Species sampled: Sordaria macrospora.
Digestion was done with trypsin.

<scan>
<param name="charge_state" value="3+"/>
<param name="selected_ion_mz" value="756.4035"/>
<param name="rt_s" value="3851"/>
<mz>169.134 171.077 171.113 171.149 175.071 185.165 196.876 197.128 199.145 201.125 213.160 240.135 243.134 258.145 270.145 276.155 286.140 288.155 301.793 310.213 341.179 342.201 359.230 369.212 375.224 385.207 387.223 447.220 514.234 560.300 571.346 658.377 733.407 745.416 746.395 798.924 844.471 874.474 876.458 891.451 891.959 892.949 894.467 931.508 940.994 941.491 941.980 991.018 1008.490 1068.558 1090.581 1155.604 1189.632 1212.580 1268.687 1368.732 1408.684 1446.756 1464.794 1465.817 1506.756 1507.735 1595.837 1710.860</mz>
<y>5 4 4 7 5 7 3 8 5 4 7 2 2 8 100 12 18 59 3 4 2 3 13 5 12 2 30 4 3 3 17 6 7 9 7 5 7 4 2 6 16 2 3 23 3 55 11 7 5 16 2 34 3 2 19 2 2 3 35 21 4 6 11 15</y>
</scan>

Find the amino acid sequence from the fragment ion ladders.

Precursor m/z 756.4035 at 3+ works out to 2266.189 Da neutral mass.

We read the y series from the C-terminus, starting from water plus a proton (19.018):
y2 276.155: +257.137 = possibly E + K, or R + T (order not shown)
y3 375.224: +99.069 = V
y5 571.346: +196.122 = possibly P + V (order not shown)
y6 658.377: +87.031 = S
y7 745.416: +87.039 = S
y8 844.471: +99.055 = V
y9 931.508: +87.037 = S
y10 1068.558: +137.050 = H
y11 1155.604: +87.046 = S
y12 1268.687: +113.083 = L/I
y14 1464.794: +196.107 = possibly P + V (order not shown)
y15 1595.837: +131.043 = M
y16 1710.860: +115.023 = D
Last y ion to MH+: 556.34 = a gap of unknown composition

Reading from the N-terminal end, the b series starts at a proton (1.007):
b2 175.071: +174.064 = tentatively S + S
b3 288.155: +113.084 = L/I
b4 387.223: +99.068 = V

b 387.223 plus y 1710.860 differs from the neutral mass plus two protons by 170.12 = possibly A + V, or G + L/I (order not shown)

Combined: [gap 174.064]LV[gap 170.12]DM[gap 196.107]LSHSVSS[gap 196.122]V[gap 257.137]. These steps give only the mass of each gap. Leu and Ile weigh the same, so both are written L.

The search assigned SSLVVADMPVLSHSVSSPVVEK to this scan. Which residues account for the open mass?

174.064: SS, 174.064 by calculation
170.12: VA, 170.106 by calculation
196.107: PV, 196.121 by calculation
196.122: PV, 196.121 by calculation
257.137: EK, 257.138 by calculation
The peptide's calculated mass is 2266.188 Da.

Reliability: 0.99
Identified fragments: 169.134 -> internal PV-CO; 171.113 -> internal VA; 171.149 -> internal VV-CO; 175.071 -> b2+; 185.165 -> internal LV-CO; 197.128 -> internal PV; 199.145 -> internal VV; 201.125 -> internal SL; 213.160 -> internal LV; 258.145 -> y2-H2O+; 270.145 -> b3-H2O+; 276.155 -> y2+; 286.140 -> internal VAD; 288.155 -> b3+; 310.213 -> internal PVL; 359.230 -> a4+; 369.212 -> b4-H2O+; 375.224 -> y3+; 385.207 -> internal VVAD; 387.223 -> b4+; 571.346 -> y5+; 658.377 -> y6+; 745.416 -> y7+; 844.471 -> y8+; 891.451 -> y17++; 931.508 -> y9+; 940.994 -> y18++; 1068.558 -> y10+; 1090.581 -> y21++; 1155.604 -> y11+; 1268.687 -> y12+; 1464.794 -> y14+; 1595.837 -> y15+; 1710.860 -> y16+